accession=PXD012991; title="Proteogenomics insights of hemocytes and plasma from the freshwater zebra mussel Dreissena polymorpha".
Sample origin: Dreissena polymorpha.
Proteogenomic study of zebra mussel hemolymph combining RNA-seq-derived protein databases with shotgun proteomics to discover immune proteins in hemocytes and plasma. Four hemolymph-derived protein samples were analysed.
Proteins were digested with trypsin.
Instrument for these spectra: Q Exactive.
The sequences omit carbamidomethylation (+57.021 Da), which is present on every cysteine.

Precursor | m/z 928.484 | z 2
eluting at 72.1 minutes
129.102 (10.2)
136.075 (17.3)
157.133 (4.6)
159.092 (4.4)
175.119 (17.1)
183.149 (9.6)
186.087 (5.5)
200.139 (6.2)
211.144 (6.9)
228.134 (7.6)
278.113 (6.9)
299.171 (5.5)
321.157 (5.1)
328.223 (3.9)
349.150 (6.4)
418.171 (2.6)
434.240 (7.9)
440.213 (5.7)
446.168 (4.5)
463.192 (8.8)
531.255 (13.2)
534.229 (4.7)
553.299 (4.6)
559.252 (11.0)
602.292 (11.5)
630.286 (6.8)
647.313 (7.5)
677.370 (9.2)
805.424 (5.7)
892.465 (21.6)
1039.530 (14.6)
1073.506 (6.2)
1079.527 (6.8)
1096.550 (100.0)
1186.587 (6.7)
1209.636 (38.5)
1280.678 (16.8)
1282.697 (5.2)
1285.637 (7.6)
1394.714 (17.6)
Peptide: LAGGYNAIGFSQGGQFLR, fairly high, 90%
Modified residues: none
Elemental formula: C84H126N24O24
Matched intensity: 69%
Cleavages seen: 10 of 17
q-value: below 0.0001
Neutral mass: 1854.953 Da
Stretches of unproven order: L1-G4, G13-L17
Explained peaks: 136.08 -> imm. Y, 157.13 -> a2, 175.12 -> y1, 186.09 -> internal NA, 278.11 -> internal YN, 299.17 -> b4, 349.15 -> internal YNA, 559.25 -> b6-NH3, 630.29 -> b7-NH3, 647.31 -> b7, 677.37 -> y6, 805.42 -> y7, 892.47 -> y8, 1039.53 -> y9, 1079.53 -> y10-NH3, 1096.55 -> y10, 1209.64 -> y11, 1280.68 -> y12, 1394.71 -> y13